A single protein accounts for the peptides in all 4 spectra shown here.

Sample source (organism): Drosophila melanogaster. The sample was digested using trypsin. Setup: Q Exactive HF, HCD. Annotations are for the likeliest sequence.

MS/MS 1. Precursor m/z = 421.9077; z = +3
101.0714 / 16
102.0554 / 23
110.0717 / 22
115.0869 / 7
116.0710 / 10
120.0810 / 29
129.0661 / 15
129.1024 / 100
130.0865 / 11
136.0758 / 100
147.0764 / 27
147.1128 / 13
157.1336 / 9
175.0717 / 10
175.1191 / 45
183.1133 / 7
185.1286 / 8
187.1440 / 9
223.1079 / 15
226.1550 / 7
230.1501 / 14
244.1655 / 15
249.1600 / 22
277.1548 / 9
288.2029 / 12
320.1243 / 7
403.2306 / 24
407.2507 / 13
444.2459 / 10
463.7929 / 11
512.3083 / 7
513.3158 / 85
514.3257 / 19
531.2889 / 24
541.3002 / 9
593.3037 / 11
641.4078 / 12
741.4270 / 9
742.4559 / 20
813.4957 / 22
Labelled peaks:
| m/z | ion |
|---|---|
| 175.1191 | y(1)+ +R |
| 513.3158 | y(4)+ +PLQ |
| 641.4078 | y(5)+ +K |
| 742.4559 | y(6)+ +T |
| 813.4957 | y(7)+ +A |
| 407.2507 | y(7)++ |
| 463.7929 | y(8)++ +L |
| 175.0717 | b(2)+ +SS |
| 320.1243 | b(3)-H2O+ |
| 147.0764 | a(2)+ |
| 157.1336 | LA-CO internal |
| 185.1286 | LA internal |
| 226.1550 | KP internal |
| 230.1501 | TK internal |
| 249.1600 | YL-CO internal |
| 277.1548 | YL internal |
| 101.0714 | imm. Q |
| 136.0758 | imm. Y |
Hits: {"SSYLATKPLQR": "secure"}

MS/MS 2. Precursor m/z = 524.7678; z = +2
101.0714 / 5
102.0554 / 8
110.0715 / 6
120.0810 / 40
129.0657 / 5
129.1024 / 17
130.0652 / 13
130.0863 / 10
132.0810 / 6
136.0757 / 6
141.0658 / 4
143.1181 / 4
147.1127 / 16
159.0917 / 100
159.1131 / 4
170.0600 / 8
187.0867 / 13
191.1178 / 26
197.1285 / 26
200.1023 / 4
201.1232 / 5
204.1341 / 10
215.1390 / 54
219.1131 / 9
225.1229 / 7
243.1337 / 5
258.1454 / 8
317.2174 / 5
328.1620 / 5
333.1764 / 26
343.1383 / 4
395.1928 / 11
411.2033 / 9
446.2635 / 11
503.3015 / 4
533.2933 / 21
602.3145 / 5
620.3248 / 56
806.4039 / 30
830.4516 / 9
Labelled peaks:
| m/z | ion |
|---|---|
| 147.1127 | y(1)+ +K |
| 333.1764 | y(3)+ +GE |
| 446.2635 | y(4)+ +L |
| 533.2933 | y(5)+ +S |
| 620.3248 | y(6)+ +S |
| 806.4039 | y(7)+ +W |
| 243.1337 | b(2)+ +EL |
| 129.1024 | y(1)-H2O+ |
| 130.0863 | y(1)-NH3+ |
| 258.1454 | y(2)-H2O+ |
| 602.3145 | y(6)-H2O+ |
| 395.1928 | y(7)-NH3++ |
| 225.1229 | b(2)-H2O+ |
| 411.2033 | b(3)-H2O+ |
| 102.0554 | a(1)+ |
| 215.1390 | a(2)+ |
| 201.1232 | SL internal |
| 159.0917 | imm. W |
Hits: {"ELWSSLGEK": "secure"}

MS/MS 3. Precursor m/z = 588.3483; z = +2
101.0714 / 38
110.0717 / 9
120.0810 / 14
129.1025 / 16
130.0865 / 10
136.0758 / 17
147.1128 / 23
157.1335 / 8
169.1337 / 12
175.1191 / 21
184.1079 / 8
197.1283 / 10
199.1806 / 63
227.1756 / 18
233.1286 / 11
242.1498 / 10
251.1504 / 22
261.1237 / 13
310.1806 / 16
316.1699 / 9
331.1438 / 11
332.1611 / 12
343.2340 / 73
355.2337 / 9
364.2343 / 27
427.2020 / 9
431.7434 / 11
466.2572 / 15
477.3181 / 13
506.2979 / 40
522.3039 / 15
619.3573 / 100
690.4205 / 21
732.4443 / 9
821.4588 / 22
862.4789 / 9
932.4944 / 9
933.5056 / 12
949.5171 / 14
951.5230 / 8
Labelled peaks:
| m/z | ion |
|---|---|
| 147.1128 | y(1)+ +K |
| 343.2340 | y(3)+ +PV |
| 506.2979 | y(4)+ +Y |
| 690.4205 | y(6)+ +AI |
| 821.4588 | y(7)+ +M |
| 949.5171 | y(8)+ +Q |
| 227.1756 | b(2)+ +LL |
| 355.2337 | b(3)+ +Q |
| 129.1025 | y(1)-H2O+ |
| 130.0865 | y(1)-NH3+ |
| 932.4944 | y(8)-NH3+ |
| 199.1806 | a(2)+ |
| 169.1337 | PV-CO internal |
| 197.1283 | PV internal |
| 233.1286 | YP-CO internal |
| 242.1498 | LQ internal |
| 261.1237 | YP internal |
| 316.1699 | MAI internal |
| 331.1438 | QMA internal |
| 101.0714 | imm. Q |
| 136.0758 | imm. Y |
Hits: {"LLQMAIYPVK": "secure"}

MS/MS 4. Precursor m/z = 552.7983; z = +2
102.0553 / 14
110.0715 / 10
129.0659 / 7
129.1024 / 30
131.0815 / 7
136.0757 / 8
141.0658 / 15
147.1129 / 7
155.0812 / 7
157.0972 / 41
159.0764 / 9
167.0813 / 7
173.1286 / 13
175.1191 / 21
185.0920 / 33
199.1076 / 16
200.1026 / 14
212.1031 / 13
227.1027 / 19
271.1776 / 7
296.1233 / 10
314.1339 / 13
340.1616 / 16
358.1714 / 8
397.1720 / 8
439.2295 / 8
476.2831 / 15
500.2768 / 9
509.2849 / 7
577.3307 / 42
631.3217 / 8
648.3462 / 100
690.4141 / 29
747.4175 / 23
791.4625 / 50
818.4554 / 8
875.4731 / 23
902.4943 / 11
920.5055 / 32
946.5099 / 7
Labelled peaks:
| m/z | ion |
|---|---|
| 175.1191 | y(1)+ +R |
| 476.2831 | y(4)+ +TIS |
| 577.3307 | y(5)+ +T |
| 690.4141 | y(6)+ +L |
| 791.4625 | y(7)+ +T |
| 920.5055 | y(8)+ +E |
| 509.2849 | y(9)++ +P |
| 185.0920 | b(2)+ +SP |
| 314.1339 | b(3)+ +E |
| 902.4943 | y(8)-H2O+ |
| 500.2768 | y(9)-H2O++ |
| 167.0813 | b(2)-H2O+ |
| 296.1233 | b(3)-H2O+ |
| 397.1720 | b(4)-H2O+ |
| 157.0972 | a(2)+ |
| 199.1076 | PE-CO internal |
| 227.1027 | PE internal |
| 102.0553 | imm. E |
Hits: {"SPETLTTISR": "secure"}

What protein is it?
Molybdenum cofactor sulfurase (mal, Q9VRA2).

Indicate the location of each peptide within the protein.
ELWSSLGEK (199-207), SSYLATKPLQR (477-487), LLQMAIYPVK (513-522), SPETLTTISR (734-743).

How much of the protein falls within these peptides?
Out of 781 residues, 40; that is 5%.